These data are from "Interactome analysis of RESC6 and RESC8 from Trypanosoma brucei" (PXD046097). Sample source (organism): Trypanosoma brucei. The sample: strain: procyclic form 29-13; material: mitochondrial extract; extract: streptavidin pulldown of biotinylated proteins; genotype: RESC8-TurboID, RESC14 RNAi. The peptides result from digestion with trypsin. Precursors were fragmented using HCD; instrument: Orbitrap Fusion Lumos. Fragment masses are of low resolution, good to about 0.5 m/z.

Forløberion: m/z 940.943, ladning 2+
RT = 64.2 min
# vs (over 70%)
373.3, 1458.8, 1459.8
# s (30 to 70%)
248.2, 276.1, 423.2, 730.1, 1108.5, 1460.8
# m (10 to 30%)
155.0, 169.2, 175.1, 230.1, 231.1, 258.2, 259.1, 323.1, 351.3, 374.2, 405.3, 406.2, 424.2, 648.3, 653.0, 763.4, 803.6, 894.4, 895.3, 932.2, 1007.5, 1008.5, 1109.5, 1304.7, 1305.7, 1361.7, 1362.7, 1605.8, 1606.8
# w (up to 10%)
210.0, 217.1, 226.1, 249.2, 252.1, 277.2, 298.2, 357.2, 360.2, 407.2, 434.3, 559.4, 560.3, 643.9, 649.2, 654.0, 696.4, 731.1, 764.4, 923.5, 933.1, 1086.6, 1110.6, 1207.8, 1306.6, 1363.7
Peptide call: QFFPGPVTLMDC[Carbamidomethyl]DPTR
Reliability: almost certain
Formula: C83H125N21O25S2 | Share of listed intensity explained: 73% | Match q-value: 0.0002 | From protein: DUF2779 domain-containing protein (Tb11.02.4660, Q384Y7) | Residues: 317-332 | Protein's organism: Trypanosoma brucei | Residues the ladder does not order: Q1-F2, C12-D13, P14-T15
Matched peaks:
1458.8  y13
1459.8  y13 isotope
373.3  y3
423.2  b3
1108.5  y9
248.2  a2
276.1  y2 or b2
730.1  y13++
1361.7  y12
648.3  y5
1109.5  y9 isotope
894.4  y7
1304.7  y11
1007.5  y8
763.4  y6
258.2  b2-H2O
405.3  b3-H2O
1362.7  y12 isotope
374.2  y3 isotope
1305.7  y11 isotope
653.0  y11++
803.6  y14++
175.1  y1
895.3  y7 isotope
932.2  p-H2O++
1605.8  y14 or b14
1008.5  y8 isotope
424.2  b3 isotope
649.2  y5 isotope
764.4  y6 isotope
643.9  y11-H2O++
559.4  b5-H2O
1207.8  y10